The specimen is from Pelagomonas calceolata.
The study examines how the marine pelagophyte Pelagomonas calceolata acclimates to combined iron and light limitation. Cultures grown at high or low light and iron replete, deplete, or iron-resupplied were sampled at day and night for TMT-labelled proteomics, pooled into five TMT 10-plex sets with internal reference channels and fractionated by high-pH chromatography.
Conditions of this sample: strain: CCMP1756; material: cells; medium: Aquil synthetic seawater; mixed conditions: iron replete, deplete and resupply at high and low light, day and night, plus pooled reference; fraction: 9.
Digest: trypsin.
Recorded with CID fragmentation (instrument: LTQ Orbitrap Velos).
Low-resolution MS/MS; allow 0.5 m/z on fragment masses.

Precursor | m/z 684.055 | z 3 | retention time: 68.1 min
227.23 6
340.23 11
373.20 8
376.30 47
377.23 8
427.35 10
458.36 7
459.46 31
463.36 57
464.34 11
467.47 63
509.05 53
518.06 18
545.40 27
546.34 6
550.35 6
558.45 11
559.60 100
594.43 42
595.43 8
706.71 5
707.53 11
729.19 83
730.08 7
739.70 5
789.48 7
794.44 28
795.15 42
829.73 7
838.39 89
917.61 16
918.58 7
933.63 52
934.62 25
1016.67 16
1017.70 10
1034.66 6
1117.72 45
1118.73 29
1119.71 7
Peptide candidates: {"[TMT6plex]-ALMPFQVTPELMSK[TMT6plex]": "almost certain"}
PTMs: a TMT 6/10/11-plex tag on the N-terminus and a TMT 6/10/11-plex tag on K14
Elemental formula: C88[13C]8H158N18[15N]2O24S2
Calculated mass: 2049.1408 Da
Cleavages seen: 9 of 13
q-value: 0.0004
Protein match: ornithine carbamoyltransferase (PECAL_3P14120, A0A8J2WWN3)
Protein's organism: Pelagomonas calceolata
Measured neutral mass: 2049.143 Da
Annotated peaks:
m/z 376.30: y1 +K[TMT6plex]
m/z 463.36: y2 +S
m/z 594.43: y3 +M
m/z 707.53: y4 +L
m/z 933.63: y6 +PE
m/z 467.47: y6^2+
m/z 1034.66: y7 +T
m/z 518.06: y7^2+
m/z 545.40: b3 +[TMT6plex]-ALM
m/z 789.48: b5 +PF
m/z 917.61: b6 +Q
m/z 459.46: b6^2+
m/z 1016.67: b7 +V
m/z 509.05: b7^2+
m/z 1117.72: b8 +T
m/z 559.60: b8^2+
m/z 729.19: b11^2+ +PEL
m/z 794.44: b12^2+ +M
m/z 838.39: b13^2+ +S
m/z 558.45: y8-H2O^2+
m/z 550.35: b8-H2O^2+
m/z 377.23: y1 iso1
m/z 464.34: y2 iso1
m/z 546.34: b3 iso1
m/z 595.43: y3 iso1
m/z 918.58: b6 iso1
m/z 934.62: y6 iso1
m/z 1017.70: b7 iso1
m/z 1118.73: b8 iso1